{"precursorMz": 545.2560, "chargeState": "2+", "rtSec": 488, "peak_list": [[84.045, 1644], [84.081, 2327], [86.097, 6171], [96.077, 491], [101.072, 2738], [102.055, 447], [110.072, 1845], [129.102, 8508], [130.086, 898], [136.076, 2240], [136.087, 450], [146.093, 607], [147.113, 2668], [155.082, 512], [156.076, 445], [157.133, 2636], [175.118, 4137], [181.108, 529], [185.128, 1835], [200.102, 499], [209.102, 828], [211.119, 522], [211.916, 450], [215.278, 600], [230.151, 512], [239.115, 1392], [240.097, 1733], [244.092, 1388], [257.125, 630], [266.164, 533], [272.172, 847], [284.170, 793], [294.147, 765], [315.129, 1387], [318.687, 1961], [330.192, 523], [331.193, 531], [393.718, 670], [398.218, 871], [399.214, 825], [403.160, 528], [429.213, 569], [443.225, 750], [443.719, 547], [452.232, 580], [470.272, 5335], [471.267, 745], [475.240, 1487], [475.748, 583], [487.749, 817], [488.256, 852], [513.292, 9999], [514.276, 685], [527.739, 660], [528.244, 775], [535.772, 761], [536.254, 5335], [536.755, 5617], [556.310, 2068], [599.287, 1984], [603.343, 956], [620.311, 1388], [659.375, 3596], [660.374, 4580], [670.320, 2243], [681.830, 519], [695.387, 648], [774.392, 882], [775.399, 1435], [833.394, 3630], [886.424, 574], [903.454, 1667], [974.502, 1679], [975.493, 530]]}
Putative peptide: QQYAEASHR (confident)
Formula: C45H68N16O16
Calculated mass: 1088.4999 Da
Precursor mass error: -2.3 ppm
Explained intensity: 30%
Backbone bonds with an ion: 5 of 8
Protein: Pre-mRNA-splicing regulator female-lethal(2)D (100121674, A0A7M7GBI0)
Location: 113-121
Organism: Nasonia vitripennis
Order taken from the database: E5-A6, S7-H8
Annotation:
| m/z | ion |
|---|---|
| 84.045 | Imm-E-H2O |
| 101.072 | a1 |
| 102.055 | Imm-E |
| 110.072 | Imm-H |
| 136.076 | Imm-Y |
| 175.118 | y1 |
| 239.115 | b2-H2O |
| 240.097 | b2-NH3 |
| 257.125 | b2 |
| 399.214 | y3 |
| 403.160 | b3-NH3 |
| 452.232 | y4-H2O |
| 536.254 | p-H2O++ |
| 536.755 | p-H2O++ isotope |
| 599.287 | y5 |
| 670.320 | y6 |
| 833.394 | y7 |

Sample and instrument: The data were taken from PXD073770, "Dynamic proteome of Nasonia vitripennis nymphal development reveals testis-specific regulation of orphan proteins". Sample organism: Nasonia vitripennis. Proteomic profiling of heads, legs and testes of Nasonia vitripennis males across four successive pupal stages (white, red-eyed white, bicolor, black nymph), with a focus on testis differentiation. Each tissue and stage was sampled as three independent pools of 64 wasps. The enzyme used for digestion was trypsin. Recorded on Q Exactive HF.